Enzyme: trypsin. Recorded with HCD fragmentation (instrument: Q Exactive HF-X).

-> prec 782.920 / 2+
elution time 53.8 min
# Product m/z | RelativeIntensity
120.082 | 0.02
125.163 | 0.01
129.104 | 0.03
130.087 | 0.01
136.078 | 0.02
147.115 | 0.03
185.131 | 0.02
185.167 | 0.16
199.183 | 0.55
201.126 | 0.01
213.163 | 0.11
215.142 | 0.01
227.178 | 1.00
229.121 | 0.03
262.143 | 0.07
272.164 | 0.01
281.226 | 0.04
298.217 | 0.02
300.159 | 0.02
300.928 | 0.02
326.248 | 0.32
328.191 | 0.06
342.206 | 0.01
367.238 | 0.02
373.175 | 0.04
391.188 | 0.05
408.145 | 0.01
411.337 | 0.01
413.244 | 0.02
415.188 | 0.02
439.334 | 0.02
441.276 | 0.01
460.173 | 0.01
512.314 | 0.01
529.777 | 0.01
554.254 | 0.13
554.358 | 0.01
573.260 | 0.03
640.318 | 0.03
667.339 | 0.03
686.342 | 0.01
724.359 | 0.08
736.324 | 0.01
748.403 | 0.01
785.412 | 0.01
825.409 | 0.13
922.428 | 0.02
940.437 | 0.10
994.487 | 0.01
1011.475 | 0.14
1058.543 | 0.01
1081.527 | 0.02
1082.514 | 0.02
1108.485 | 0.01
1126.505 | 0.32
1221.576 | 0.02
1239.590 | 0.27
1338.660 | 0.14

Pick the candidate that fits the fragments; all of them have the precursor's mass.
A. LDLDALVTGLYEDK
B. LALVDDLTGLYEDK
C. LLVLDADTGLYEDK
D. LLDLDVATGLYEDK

Which one? C, LLVLDADTGLYEDK.

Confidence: very strong
Peak annotations: 129.104: y1-H2O | 130.087: y1-NH3 | 136.078: imm. Y | 147.115: y1 | 185.167: internal-LV-CO | 199.183: a2 | 201.126: internal-LD-CO | 213.163: internal-LV | 227.178: b2 | 229.121: internal-LD | 262.143: y2 | 272.164: internal-TGL | 300.159: internal-LDA | 326.248: b3 | 328.191: internal-VLD | 373.175: y3-H2O | 391.188: y3 | 408.145: internal-YED | 411.337: a4 | 415.188: internal-LDAD | 439.334: b4 | 441.276: internal-LVLD | 554.254: y4 | 554.358: b5 | 667.339: y5 | 724.359: y6 | 825.409: y7 | 922.428: y8-H2O | 940.437: y8 | 1011.475: y9 | 1108.485: y10-H2O | 1126.505: y10 | 1221.576: y11-H2O | 1239.590: y11 | 1338.660: y12